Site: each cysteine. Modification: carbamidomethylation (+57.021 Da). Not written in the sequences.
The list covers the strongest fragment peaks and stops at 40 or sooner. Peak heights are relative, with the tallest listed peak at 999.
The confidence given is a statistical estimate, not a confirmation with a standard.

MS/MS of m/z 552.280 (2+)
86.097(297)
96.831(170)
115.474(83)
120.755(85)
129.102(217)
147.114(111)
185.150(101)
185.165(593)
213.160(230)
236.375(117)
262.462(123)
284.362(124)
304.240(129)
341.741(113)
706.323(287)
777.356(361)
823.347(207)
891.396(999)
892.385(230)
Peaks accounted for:
147.114: y1+
706.323: y6+
777.356: y7+
891.396: y8+
213.160: b2+
129.102: y1-H2O+
185.165: a2+
86.097: immonium L/I
Possible peptides: {"VLNACVNADK": "probable"}
Chemical formula: C45H78N14O16S
Theoretical neutral mass: 1102.5441 Da
Intensity explained: 68%
Bonds covered: 4 of 9
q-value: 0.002
Neutral mass: 1102.545 Da
Residues whose order the peaks leave open: V1-L2, C5-D9

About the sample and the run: Sample organism: Salmonella enterica subsp. enterica serovar Typhimurium str. 14028S. Experimental condition: strain: 14028s (NCTC 12023); genotype: wild type; material: whole cell lysate; treatment: growth temperature 20 °C; medium: LB medium. Proteins were cut into peptides with trypsin. These spectra were measured on Q Exactive.